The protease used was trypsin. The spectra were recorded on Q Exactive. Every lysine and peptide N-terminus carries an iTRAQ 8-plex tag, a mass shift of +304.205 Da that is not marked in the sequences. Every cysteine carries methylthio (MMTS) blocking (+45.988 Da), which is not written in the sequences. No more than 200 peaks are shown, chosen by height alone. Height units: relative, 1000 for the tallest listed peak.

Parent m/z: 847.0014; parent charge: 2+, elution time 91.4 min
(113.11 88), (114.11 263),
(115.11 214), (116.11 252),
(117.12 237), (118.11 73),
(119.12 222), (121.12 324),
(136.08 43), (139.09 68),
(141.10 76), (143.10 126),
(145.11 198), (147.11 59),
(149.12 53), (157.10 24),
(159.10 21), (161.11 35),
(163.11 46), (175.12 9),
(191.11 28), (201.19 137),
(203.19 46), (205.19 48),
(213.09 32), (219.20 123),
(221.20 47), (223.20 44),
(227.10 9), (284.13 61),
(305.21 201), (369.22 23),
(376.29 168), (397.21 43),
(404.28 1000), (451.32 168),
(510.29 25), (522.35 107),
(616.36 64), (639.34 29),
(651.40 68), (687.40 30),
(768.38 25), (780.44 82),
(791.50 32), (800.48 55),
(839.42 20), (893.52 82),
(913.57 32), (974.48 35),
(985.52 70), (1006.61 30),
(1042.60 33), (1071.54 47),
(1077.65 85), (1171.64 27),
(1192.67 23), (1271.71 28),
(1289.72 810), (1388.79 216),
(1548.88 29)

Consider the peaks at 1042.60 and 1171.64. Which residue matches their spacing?
A difference of 129.04 is observed; it matches glutamate (E), residue mass 129.04.

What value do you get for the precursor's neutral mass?
1691.988 Da. Working: subtract the proton mass 1.00728 from the m/z, then multiply by 2.

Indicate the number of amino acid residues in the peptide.
10 residues.

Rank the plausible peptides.
1. VPDALLEEAK: near certain, 99%

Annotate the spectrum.
113.11	reporter ion
114.11	reporter ion
115.11	reporter ion
116.11	reporter ion
117.12	reporter ion
118.11	reporter ion
119.12	reporter ion
284.13	int PDA
305.21	whole tag
376.29	a1
397.21	int PDAL
404.28	b1
451.32	y1
510.29	int PDALL
522.35	y2
616.36	b3
639.34	int PDALLE
651.40	y3
687.40	b4
780.44	y4
800.48	b5
893.52	y5
913.57	b6
1006.61	y6
1042.60	b7
1077.65	y7
1171.64	b8
1192.67	y8
1271.71	y9-H2O
1289.72	y9